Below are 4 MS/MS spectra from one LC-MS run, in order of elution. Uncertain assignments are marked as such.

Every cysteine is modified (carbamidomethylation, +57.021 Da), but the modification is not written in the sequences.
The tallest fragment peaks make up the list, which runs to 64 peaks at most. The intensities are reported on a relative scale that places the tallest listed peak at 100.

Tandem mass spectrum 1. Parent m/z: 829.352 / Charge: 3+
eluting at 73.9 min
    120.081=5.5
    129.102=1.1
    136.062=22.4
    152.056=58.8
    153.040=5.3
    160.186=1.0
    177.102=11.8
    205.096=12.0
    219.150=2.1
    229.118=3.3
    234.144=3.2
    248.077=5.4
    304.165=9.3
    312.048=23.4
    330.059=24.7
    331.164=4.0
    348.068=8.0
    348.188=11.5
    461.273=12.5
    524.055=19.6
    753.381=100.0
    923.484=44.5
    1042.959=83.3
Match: GFVEFEDS(+79.97)RDADDAVYELNSK
Match confidence: 90%
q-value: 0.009
Peak assignments:
    120.081=5.5 "F immonium"
    129.102=1.1 "y1-H2O"
    136.062=22.4 "unknown"
    152.056=58.8 "unknown"
    153.040=5.3 "unknown"
    160.186=1.0 "unknown"
    177.102=11.8 "a2"
    205.096=12.0 "b2"
    219.150=2.1 "unknown"
    229.118=3.3 "int VE"
    234.144=3.2 "y2"
    248.077=5.4 "unknown"
    304.165=9.3 "b3"
    312.048=23.4 "unknown"
    330.059=24.7 "unknown"
    331.164=4.0 "y3-NH3"
    348.068=8.0 "unknown"
    348.188=11.5 "y3"
    461.273=12.5 "y4"
    524.055=19.6 "unknown"
    753.381=100.0 "y6"
    923.484=44.5 "y8"
    1042.959=83.3 "y18-H3PO4^2+"

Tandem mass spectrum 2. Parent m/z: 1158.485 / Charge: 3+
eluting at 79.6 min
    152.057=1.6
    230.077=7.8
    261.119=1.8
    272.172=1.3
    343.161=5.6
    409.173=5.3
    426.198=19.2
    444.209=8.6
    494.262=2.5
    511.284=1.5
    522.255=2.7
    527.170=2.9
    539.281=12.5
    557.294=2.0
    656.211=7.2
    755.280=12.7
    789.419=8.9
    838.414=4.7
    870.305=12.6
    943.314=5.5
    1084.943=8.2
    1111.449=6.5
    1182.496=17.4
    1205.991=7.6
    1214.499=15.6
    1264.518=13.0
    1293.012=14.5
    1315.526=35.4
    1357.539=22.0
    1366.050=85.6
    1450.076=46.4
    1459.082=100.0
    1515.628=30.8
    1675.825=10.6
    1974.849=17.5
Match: DNLTLWTSDMQGDGEEQNKEALQDVEDENQ + a sodium ion in place of a proton (+21.982 Da) (site open)
Match confidence: 90%
Peak assignments:
    152.057=1.6 "unknown"
    230.077=7.8 "b2"
    261.119=1.8 "y2"
    272.172=1.3 "unknown"
    343.161=5.6 "b3"
    409.173=5.3 "unknown"
    426.198=19.2 "b4-H2O"
    444.209=8.6 "b4"
    494.262=2.5 "unknown"
    511.284=1.5 "unknown"
    522.255=2.7 "unknown"
    527.170=2.9 "y4"
    539.281=12.5 "b5-H2O"
    557.294=2.0 "b5"
    656.211=7.2 "y5"
    755.280=12.7 "y6"
    789.419=8.9 "unknown"
    838.414=4.7 "unknown"
    870.305=12.6 "y7"
    943.314=5.5 "unknown"
    1084.943=8.2 "y19^2+"
    1111.449=6.5 "y9"
    1182.496=17.4 "y10"
    1205.991=7.6 "y21-NH3^2+"
    1214.499=15.6 "y21^2+"
    1264.518=13.0 "unknown"
    1293.012=14.5 "unknown"
    1315.526=35.4 "y23^2+"
    1357.539=22.0 "y24-NH3^2+"
    1366.050=85.6 "y24^2+"
    1450.076=46.4 "y25-H2O^2+"
    1459.082=100.0 "y25^2+"
    1515.628=30.8 "y26^2+"
    1675.825=10.6 "unknown"
    1974.849=17.5 "unknown"

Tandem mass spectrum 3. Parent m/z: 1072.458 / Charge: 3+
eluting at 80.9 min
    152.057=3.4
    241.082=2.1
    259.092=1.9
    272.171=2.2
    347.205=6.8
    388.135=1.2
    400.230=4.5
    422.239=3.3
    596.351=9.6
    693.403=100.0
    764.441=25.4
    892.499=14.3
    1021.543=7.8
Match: IGLLGEYGGDS(+79.97)DYEEEEEEEQAPPVQPR
Match confidence: 50%
Not ruled out: IGLLGEY(+79.97)GGDSDYEEEEEEEQAPPVQPR 20%; IGLLGEYGGDSDY(+79.97)EEEEEEEQAPPVQPR 20%
The site of the modification is ambiguous.
Peak assignments, taking the likeliest candidate:
    152.057=3.4 "unknown"
    241.082=2.1 "int EE-H2O"
    259.092=1.9 "int EE"
    272.171=2.2 "y2"
    347.205=6.8 "y6^2+"
    388.135=1.2 "int EEE"
    400.230=4.5 "y3"
    422.239=3.3 "int PPVQ"
    596.351=9.6 "y5"
    693.403=100.0 "y6"
    764.441=25.4 "y7"
    892.499=14.3 "y8"
    1021.543=7.8 "y9"

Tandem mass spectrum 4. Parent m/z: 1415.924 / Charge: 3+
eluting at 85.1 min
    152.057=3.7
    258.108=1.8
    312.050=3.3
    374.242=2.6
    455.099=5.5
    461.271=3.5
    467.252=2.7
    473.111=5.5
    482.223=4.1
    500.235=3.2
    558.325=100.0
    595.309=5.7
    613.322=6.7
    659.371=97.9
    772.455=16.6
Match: ELQELLIDGREEEEEEEECEDS(+79.97)DDDGGGWITPSNIK picked at isotope +1
Match confidence: 60%
Peak assignments:
    152.057=3.7 "unknown"
    258.108=1.8 "int QE"
    312.050=3.3 "unknown"
    374.242=2.6 "y3"
    455.099=5.5 "unknown"
    461.271=3.5 "y4"
    467.252=2.7 "unknown"
    473.111=5.5 "unknown"
    482.223=4.1 "b4-H2O"
    500.235=3.2 "b4"
    558.325=100.0 "y5"
    595.309=5.7 "b5-H2O"
    613.322=6.7 "b5"
    659.371=97.9 "y6"
    772.455=16.6 "y7"

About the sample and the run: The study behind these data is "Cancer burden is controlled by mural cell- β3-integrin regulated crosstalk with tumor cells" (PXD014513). Source species: Mus musculus. Recorded for this sample: extract: TiO2 phosphopeptide enrichment. The protein sample was treated with trypsin for digestion. The experiment used Q Exactive Plus as its mass spectrometer.